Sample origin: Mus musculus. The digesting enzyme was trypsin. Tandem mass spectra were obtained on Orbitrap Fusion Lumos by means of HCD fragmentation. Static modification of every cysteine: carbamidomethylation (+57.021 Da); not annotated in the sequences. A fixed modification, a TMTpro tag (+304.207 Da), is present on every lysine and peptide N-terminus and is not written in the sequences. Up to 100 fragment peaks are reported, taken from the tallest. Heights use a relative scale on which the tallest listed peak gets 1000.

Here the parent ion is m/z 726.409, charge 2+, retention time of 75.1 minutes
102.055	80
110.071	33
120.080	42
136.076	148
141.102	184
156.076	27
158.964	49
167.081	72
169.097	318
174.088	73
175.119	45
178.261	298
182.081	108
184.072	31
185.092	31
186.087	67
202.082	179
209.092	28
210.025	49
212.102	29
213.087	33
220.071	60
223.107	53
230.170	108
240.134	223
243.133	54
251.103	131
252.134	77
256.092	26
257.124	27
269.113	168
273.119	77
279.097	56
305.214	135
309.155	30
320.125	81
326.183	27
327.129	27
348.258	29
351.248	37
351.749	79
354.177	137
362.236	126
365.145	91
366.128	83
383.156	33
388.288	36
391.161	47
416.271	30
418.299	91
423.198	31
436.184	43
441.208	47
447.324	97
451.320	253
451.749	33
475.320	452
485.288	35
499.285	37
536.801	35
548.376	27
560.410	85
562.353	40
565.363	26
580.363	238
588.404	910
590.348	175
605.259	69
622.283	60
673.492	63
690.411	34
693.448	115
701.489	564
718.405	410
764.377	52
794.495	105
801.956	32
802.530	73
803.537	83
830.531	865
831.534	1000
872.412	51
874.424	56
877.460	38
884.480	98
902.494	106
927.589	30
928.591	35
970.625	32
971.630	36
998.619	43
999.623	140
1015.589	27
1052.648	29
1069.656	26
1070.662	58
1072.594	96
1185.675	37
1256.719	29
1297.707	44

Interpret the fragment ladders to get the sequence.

In neutral form, the 2+ precursor at m/z 726.409 has a mass of 1450.803 Da.

y series, C-terminal residue first, counted from water plus a proton (19.018):
y1 182.081: +163.063 = Y
y2 269.113: +87.032 = S
y3 383.156: +114.043 = N
y ion 622.283: +239.127 = an open gap
Beyond the last y ion, up to the whole peptide (MH+): 829.53 = an open gap

b ions, from the N-terminus, starting at a proton (1.007):
b1 362.236: +361.229 = G with the terminal +304.21
b2 475.320: +113.084 = L/I
b3 588.404: +113.084 = L/I
b4 701.489: +113.085 = L/I
b5 830.531: +129.042 = E
b6 927.589: +97.058 = P
b7 998.619: +71.030 = A
b8 1069.656: +71.037 = A
From the final b ion to the whole peptide (MH+ minus water): 364.14 = an open gap

Peptide matched to the spectrum: GLLIEPAANSY, computed mass 1450.799 Da. The masses do not tell L from I, so that choice is not read from the ladders.

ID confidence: very high
What each peak is:
102.06  imm. E
136.08  imm. Y
182.08  y1
240.13  internal PAA
251.10  y2-H2O
257.12  internal AAN
269.11  y2
273.12  internal ANS
305.21  intact tag
354.18  internal PAAN
362.24  b1
365.15  y3-H2O
366.13  y3-NH3
383.16  y3
436.18  y4-H2O
441.21  internal PAANS
447.32  a2
475.32  b2
560.41  a3
588.40  b3
605.26  y6-NH3
622.28  y6
673.49  a4
701.49  b4
802.53  a5
830.53  b5
927.59  b6
928.59  b6+i
970.63  a7
971.63  a7+i
998.62  b7
1069.66  b8